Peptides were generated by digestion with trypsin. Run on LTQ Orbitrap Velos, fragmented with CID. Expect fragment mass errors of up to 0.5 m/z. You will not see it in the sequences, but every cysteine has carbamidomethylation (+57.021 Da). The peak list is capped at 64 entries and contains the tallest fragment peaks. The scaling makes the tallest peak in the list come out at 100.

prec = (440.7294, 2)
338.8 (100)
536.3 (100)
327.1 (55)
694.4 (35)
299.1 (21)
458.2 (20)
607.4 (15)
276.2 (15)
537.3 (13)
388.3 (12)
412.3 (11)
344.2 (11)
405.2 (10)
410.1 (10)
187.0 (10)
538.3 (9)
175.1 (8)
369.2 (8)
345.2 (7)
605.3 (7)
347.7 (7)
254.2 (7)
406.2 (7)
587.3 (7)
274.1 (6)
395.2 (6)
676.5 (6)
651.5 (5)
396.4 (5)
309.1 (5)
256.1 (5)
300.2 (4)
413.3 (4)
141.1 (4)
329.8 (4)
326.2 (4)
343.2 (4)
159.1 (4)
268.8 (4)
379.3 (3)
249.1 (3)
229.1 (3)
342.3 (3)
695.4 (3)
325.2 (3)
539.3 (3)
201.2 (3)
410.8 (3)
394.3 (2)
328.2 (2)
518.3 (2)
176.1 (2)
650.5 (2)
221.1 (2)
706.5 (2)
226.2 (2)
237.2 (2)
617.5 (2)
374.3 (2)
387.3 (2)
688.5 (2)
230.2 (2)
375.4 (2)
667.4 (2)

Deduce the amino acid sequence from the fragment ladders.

From precursor m/z 440.7294 and charge 2+, the neutral mass comes to 879.444 Da.

y-ion ladder, read starting at the C-terminus, from H2O plus a proton (19.018):
y1 175.1: +156.1 = R
y2 276.2: +101.1 = T
y4 536.3: +260.1 = a gap consistent with E + M, or F + L/I, or L/I + M(+15.99), or P + Y
y5 607.4: +71.1 = A
y6 694.4: +87.0 = S
End of the y ladder to MH+: 186.1 = a gap consistent with W, or A + D, or E + G, or S + V

Take a proton (1.007) as the start and read the b series from the N-terminus:
b? 187.0: +186.0 = a gap consistent with W, or A + D, or E + G, or S + V
b? 274.1: +87.1 = S
b? 458.2: +184.1 = a gap consistent with A + L/I, or P + S
b? 605.3: +147.1 = F
Subtracting water and the last b ion from MH+: 257.1 = a gap consistent with A + W, or C(+57.02) + P, or E + K/Q, or R + T

Given the precursor mass, the b ion at 458.2 and the y ion at 536.3 break bonds that are 113.0 apart: L/I

Putting the steps together: {186.0}SALFTR. This is not a full sequence. L = Leu or Ile.

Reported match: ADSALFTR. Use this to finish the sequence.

The gap of 186.0 is AD, calculated 186.064.
Total: 879.445 Da calculated, 879.444 Da from the precursor.

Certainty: 99%
Ion assignments: [(159.1, "a2"), (175.1, "y1"), (187.0, "b2"), (256.1, "b3-H2O"), (274.1, "b3"), (276.2, "y2"), (327.1, "b4-H2O"), (338.8, "y6-H2O++"), (405.2, "y3-H2O or y7++"), (458.2, "b5"), (518.3, "y4-H2O"), (536.3, "y4"), (537.3, "y4 M+1"), (587.3, "b6-H2O"), (605.3, "b6"), (607.4, "y5"), (694.4, "y6"), (695.4, "y6 M+1")]